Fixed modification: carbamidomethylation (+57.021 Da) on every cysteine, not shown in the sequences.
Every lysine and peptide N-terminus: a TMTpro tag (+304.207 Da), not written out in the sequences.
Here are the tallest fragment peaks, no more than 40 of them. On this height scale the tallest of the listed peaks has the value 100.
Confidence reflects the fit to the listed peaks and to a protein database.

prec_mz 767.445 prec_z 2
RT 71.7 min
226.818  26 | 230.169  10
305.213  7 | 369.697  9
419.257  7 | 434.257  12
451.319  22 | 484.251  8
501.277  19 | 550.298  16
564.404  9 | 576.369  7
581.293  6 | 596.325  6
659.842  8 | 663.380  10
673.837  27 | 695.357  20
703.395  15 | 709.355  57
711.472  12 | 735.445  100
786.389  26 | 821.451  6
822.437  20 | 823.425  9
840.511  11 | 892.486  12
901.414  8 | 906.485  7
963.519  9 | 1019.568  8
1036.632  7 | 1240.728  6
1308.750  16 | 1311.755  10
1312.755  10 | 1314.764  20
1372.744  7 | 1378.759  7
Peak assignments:
y1 +K 451.319
y2 +L 564.404
y3 +F 711.472
y4 +E 840.511
b1 +E 434.257
b2 +M[Oxidation] 581.293
b4 +IE 823.425
y6-CH4SO 1036.632
b5-CH4SO 906.485
b6-CH4SO 1019.568
p-CH4SO^2 735.445
tag ion 305.213
Proposed peptide: EM[Oxidation]IEFLK
Confidence: 0.90
Mods: oxidation on M2; Formula: C58[13C]14H118N10[15N]4O19S; Calculated mass: 1532.8769 Da; Intensity explained: 34%; Bonds covered: 6 of 6; Species: Bdellovibrio bacteriovorus; Observed mass: 1532.875 Da; Order not shown by the fragments: none

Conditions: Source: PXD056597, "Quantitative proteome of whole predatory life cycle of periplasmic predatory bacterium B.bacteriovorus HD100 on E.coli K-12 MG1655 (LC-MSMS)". Sample: Bdellovibrio bacteriovorus HD100. Conditions of this sample: strain: HD100 and K-12 MG1655; material: cell pellet; genotype: wild type; medium: Ca/HEPES buffer. Digestion: trypsin. Run on Orbitrap Fusion Lumos.